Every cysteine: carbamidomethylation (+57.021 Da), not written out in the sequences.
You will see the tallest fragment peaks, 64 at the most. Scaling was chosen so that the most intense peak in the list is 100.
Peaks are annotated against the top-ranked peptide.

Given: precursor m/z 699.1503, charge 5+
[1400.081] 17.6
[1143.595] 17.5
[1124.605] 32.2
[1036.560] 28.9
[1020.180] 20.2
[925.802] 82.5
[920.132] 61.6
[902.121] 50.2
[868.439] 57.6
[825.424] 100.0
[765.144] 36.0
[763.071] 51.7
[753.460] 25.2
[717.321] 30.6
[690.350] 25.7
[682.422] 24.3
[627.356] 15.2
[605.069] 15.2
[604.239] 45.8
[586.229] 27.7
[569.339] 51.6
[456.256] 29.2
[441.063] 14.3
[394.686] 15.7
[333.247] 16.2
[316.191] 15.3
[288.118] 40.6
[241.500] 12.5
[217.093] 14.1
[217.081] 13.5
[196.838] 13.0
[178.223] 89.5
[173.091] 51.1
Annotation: {"456.256": "y4", "569.339": "y5 +I", "682.422": "y6 +I", "753.460": "y7 +A", "1124.605": "y11", "173.091": "b2 +TA", "288.118": "b3 +D"}
Hits:
1. TADMQAIATEGMSQGLDKDYLKADNAAIIAHTK 60%
Observed mass: 3490.715 Da

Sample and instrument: Enzyme: trypsin. Fragmentation was carried out by HCD, with Orbitrap Fusion Lumos as the instrument.